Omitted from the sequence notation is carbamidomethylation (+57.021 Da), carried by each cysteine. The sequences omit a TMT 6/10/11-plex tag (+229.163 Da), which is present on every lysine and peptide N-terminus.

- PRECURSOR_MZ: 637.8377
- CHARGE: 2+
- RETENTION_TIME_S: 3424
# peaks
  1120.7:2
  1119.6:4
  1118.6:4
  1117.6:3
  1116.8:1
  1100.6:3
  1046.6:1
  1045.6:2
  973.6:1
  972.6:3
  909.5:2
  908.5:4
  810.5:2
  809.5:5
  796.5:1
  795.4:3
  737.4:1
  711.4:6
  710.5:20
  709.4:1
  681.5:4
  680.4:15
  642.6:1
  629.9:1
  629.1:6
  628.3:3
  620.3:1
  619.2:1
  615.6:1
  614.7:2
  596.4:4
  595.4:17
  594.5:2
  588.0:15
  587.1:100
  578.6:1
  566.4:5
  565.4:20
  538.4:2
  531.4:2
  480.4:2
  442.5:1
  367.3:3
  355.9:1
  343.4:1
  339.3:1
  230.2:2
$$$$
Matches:
1) HLDDVYQR (confident)
Modifications: only the fixed ones | Calculated mass: 1273.6618 Da | Error: -0.7 ppm | Intensity explained: 44% | Backbone bonds with an ion: 7 of 7 | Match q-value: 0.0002 | Measured neutral mass: 1273.661 Da
Peak assignments:
mz,ion
367.3,b_1+
565.4,y_4+
566.4,y_4+ isotope
595.4,b_3+
596.4,b_3+ isotope
629.1,p-H2O++
680.4,y_5+
681.5,y_5+ isotope
710.5,b_4+
711.4,b_4+ isotope
795.4,y_6+
796.5,y_6+ isotope
809.5,b_5+
810.5,b_5+ isotope
908.5,y_7+
909.5,y_7+ isotope
972.6,b_6+
973.6,b_6+ isotope
1100.6,b_7+

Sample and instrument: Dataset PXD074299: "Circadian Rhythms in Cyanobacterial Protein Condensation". Species: Synechococcus elongatus PCC 7942 = FACHB-805. The study asks how the circadian clock controls glycogen metabolism in the cyanobacterium Synechococcus elongatus PCC 7942, focusing on rhythmic condensation of glycogen synthase GlgA. Cells collected at dawn and dusk were separated into insoluble pellet and soluble supernatant fractions, and their proteomes were compared by TMT-labelled quantitative proteomics. Experimental condition: strain: PCC 7942; time: dawn; extract: soluble supernatant fraction. Proteolysis was carried out with trypsin. MS/MS on Orbitrap Fusion Lumos, fragmentation by CID. Fragment masses are of low resolution, good to about 0.5 m/z.